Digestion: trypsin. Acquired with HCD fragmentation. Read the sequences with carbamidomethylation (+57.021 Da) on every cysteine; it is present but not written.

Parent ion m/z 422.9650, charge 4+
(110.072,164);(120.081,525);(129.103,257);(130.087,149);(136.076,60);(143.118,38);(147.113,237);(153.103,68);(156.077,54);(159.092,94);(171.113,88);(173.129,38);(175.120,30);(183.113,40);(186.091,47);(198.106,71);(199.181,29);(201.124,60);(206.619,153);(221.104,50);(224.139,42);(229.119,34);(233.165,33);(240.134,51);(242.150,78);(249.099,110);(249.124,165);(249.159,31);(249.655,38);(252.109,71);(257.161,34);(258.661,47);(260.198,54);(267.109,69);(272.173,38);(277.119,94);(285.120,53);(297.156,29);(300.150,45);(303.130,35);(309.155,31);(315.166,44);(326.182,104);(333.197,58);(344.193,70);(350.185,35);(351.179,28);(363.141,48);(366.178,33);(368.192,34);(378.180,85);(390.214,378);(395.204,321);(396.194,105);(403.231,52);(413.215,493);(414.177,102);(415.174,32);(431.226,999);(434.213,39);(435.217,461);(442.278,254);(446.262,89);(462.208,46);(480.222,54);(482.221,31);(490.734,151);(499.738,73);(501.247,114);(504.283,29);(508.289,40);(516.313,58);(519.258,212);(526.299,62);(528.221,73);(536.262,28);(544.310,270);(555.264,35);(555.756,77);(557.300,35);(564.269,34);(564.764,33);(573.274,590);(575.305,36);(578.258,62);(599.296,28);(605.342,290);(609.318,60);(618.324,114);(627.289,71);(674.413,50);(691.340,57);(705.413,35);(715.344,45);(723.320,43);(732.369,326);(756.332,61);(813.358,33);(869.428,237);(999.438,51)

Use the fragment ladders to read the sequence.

The precursor's neutral mass is 1687.831 Da, given m/z 422.9650 and charge 4+.

The y ions, taken from the C-terminus, build up from water plus a proton (19.018):
y1 147.113: +128.095 = K
y2 333.197: +186.084 = W
y3 390.214: +57.017 = G
y4 519.258: +129.044 = E
y5 618.324: +99.066 = V
y6 732.369: +114.045 = N
y7 869.428: +137.059 = H
Step from the final y ion to the whole peptide (MH+): 819.41 = an unresolved gap

Beginning at a proton (1.007), read the b ions from the N-terminus:
b? 257.161: +256.154 = tentatively K + Q, order unknown
b? 344.193: +87.032 = S
b? 431.226: +87.033 = S
b? 544.310: +113.084 = L/I

From b 544.310, y 869.428 and the neutral mass: 276.11 = tentatively E + F, order unknown

Sequence with mass gaps: <256.154>SSL<276.11>HNVEGWK. Mass does not tell L from I, so L stands for either.

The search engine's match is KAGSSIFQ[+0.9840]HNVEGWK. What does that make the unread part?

KAG weighs 256.154, for the gap of 256.154.
FQ[+0.9840] weighs 276.111, for the gap of 276.11.
Whole peptide: calculated 1687.832 Da, measured 1687.831.

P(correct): 0.99
Marked peaks:
| m/z | ion |
|---|---|
| 147.113 | y1 |
| 333.197 | y2 |
| 390.214 | y3 |
| 519.258 | y4 |
| 618.324 | y5 |
| 732.369 | y6 |
| 869.428 | y7 |
| 435.217 | y7++ |
| 499.738 | y8++ |
| 573.274 | y9++ |
| 257.161 | b3 |
| 344.193 | b4 |
| 431.226 | b5 |
| 544.310 | b6 |
| 536.262 | b10++ |
| 129.103 | y1-H2O |
| 130.087 | y1-NH3 |
| 501.247 | y4-H2O |
| 715.344 | y6-NH3 |
| 490.734 | y8-H2O++ |
| 564.269 | y9-H2O++ |
| 564.764 | y9-NH3++ |
| 183.113 | b2-NH3 |
| 240.134 | b3-NH3 |
| 326.182 | b4-H2O |
| 413.215 | b5-H2O |
| 526.299 | b6-H2O |
| 403.231 | a5 |
| 516.313 | a6 |
| 173.129 | internal SI-CO |
| 201.124 | internal SI |
| 229.119 | internal VE |
| 249.124 | internal FQ[+0.9840]-CO |
| 252.109 | internal HN |
| 267.109 | internal Q[+0.9840]H |
| 277.119 | internal FQ[+0.9840] |
| 303.130 | internal AGSS |
| 351.179 | internal HNV |
| 414.177 | internal FQ[+0.9840]H |
| 480.222 | internal Q[+0.9840]HNV |
| 528.221 | internal FQ[+0.9840]HN |
| 110.072 | imm. H |
| 120.081 | imm. F |
| 159.092 | imm. W |